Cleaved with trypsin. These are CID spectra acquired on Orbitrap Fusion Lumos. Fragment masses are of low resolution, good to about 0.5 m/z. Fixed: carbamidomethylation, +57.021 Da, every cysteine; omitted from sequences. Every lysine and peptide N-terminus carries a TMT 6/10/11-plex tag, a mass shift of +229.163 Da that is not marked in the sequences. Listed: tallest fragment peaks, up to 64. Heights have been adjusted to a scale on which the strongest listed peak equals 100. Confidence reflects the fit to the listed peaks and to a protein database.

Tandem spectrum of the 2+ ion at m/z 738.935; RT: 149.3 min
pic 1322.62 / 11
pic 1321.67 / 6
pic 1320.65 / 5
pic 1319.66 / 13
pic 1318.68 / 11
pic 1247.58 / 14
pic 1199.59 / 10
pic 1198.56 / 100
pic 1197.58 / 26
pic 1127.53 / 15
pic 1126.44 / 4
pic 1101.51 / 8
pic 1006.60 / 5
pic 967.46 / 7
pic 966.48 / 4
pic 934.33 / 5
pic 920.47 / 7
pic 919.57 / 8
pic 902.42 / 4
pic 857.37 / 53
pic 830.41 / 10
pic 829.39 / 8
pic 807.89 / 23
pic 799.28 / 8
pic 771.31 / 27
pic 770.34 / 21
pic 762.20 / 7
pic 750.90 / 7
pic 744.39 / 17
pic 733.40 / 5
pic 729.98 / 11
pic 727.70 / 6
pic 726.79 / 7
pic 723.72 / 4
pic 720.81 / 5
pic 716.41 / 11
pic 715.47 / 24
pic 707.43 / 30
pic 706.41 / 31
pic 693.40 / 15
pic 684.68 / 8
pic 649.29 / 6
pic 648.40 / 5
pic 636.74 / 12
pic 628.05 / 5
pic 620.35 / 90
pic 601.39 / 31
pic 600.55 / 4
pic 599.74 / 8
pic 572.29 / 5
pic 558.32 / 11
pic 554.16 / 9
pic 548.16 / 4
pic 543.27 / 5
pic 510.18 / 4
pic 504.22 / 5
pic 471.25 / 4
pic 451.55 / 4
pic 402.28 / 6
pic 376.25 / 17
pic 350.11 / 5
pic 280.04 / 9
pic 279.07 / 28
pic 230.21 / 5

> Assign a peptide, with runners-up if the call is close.
PGSSWIPFK (almost certain, 99%)

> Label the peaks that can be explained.
376.25,y1
471.25,b3
558.32,b4
620.35,y3
715.47,y4-H2O
716.41,y4-H2O M+1
729.98,precursor-H2O++
733.40,y4
744.39,b5
857.37,b6
902.42,y5-NH3
919.57,y5
1006.60,y6
1101.51,b8